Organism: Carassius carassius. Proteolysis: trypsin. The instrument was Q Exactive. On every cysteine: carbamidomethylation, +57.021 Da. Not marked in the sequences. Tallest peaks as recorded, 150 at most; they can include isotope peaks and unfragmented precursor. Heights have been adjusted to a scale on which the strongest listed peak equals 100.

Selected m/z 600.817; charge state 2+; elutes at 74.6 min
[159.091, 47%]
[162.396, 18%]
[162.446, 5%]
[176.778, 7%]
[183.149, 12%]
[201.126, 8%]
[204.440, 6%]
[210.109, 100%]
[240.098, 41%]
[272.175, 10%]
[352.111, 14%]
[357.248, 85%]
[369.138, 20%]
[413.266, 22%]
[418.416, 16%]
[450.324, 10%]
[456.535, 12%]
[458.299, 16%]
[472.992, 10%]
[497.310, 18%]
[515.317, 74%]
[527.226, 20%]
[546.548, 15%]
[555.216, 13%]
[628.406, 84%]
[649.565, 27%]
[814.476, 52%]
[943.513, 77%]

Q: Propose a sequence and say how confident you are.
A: EQEWLGTPIK
Assignment confidence: firm, 99%
Could also be: none

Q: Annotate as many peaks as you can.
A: y3 +PIK (357.248), y4 +T (458.299), y5 +G (515.317), y6 +L (628.406), y7 +W (814.476), y8 +E (943.513), y5-H2O (497.310), b2-H2O (240.098), b3-H2O (369.138), b4-H2O (555.216), Imm-W (159.091)

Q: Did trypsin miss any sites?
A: There are none.